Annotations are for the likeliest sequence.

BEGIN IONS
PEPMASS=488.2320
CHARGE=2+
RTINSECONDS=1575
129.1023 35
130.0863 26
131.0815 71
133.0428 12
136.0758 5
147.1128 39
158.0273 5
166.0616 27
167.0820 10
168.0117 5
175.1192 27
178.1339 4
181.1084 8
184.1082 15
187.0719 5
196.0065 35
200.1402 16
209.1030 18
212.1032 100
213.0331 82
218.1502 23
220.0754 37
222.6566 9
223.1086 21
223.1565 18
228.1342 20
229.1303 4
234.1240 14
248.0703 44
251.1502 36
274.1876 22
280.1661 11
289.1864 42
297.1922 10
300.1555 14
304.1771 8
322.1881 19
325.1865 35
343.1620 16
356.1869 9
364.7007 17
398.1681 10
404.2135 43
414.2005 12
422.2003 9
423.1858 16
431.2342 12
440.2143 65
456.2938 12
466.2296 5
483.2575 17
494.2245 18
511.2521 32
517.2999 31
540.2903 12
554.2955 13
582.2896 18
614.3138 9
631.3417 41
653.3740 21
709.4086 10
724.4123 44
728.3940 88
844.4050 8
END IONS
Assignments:
147.11 → y1
218.15 → y2
289.19 → y3
404.21 → y4
517.30 → y5
631.34 → y6
728.39 → y7
364.70 → y7^2
248.07 → b2
129.10 → y1-18
130.09 → y1-17
200.14 → y2-18
614.31 → y6-17
356.19 → y7-17^2
220.08 → a2
300.16 → LDA internal
325.19 → PNL internal
343.16 → NLD internal
414.20 → NLDA internal
440.21 → PNLD internal
511.25 → PNLDA internal
582.29 → PNLDAA internal
133.04 → C(cam) immonium
Suggested sequence: SC[Carbamidomethyl]PNLDAAK
Confidence: secure, 99%
Runners-up: nothing close
Molecular formula: C39H66N12O15S; Calculated mass: 974.4491 Da; Precursor mass error: +0.3 ppm; Cleavages seen: 7 of 8; Source protein: ABC transporter, periplasmic substrate-binding protein (TDE_0386, Q73QQ7); Residues: 261-269; Measured neutral mass: 974.449 Da

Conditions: The material is from Treponema denticola ATCC 35405. The sample: strain: ATCC 35405. Peptides were generated by digestion with trypsin. Fragmentation by HCD; spectra measured on Q Exactive.